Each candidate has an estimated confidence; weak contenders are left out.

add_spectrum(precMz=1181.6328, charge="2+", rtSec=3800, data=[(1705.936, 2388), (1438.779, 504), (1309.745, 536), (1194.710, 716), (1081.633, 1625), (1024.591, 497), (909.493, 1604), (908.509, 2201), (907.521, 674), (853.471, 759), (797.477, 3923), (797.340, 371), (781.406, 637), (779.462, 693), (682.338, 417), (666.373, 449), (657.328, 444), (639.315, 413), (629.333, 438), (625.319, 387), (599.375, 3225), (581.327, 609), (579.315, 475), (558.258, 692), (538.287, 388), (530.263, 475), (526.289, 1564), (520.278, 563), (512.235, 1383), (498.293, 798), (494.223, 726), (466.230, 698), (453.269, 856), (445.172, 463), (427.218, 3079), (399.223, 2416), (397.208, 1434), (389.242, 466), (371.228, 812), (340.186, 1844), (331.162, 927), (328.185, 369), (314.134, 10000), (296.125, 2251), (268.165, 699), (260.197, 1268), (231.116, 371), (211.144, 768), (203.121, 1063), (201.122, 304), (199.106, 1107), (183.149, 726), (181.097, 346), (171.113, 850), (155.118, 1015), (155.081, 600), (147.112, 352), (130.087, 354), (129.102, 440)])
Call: VMPTDLPGLEDLGVQPTPLELK (99%)
PTMs: none | Formula: C106H176N24O34S | Monoisotopic mass: 2361.2501 Da | Precursor mass error: +0.4 ppm | Intensity explained: 70% | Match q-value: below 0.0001 | From protein: NADH dehydrogenase [ubiquinone] 1 alpha subcomplex subunit 9, mitochondrial (Ndufa9, Q9DC69) | Residues: 327-348 | Neutral mass: 2361.251 Da | Stretches of unproven order: V1-M2, P3-L6, P7-L9, G13-Q15, P16-T17, P18-L19
Assigned peaks:
129.102,y1-H2O
130.087,y1-NH3
147.112,y1
203.121,a2
231.116,b2
260.197,y2
268.165,LPG internal
296.125,PTD-H2O internal
314.134,PTD internal
340.186,PLE internal
371.228,y3-H2O
389.242,y3
397.208,PGLE internal
427.218,PTDL internal
445.172,MPTD internal
453.269,PLEL internal
512.235,PGLED internal
538.287,PTPLE internal
599.375,y5
625.319,PGLEDL internal
629.333,a6
639.315,b6-H2O
657.328,b6
779.462,y7-H2O
797.477,y7
853.471,y16²⁺
907.521,y8-H2O
908.509,y8-NH3
1081.633,y10
1194.710,y11
1309.745,y12
1438.779,y13
1705.936,y16

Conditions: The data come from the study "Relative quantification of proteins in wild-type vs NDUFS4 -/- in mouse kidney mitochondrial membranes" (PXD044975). The specimen is from Mus musculus. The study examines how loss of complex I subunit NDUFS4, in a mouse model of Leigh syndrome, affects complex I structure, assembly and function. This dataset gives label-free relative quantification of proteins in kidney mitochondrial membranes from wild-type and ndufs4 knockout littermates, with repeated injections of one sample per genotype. The sample: material: kidney mitochondrial membranes; genotype: wild type; health: healthy; time: age 4-5 weeks. Digest: trypsin. Spectra were recorded on Q Exactive HF using HCD fragmentation.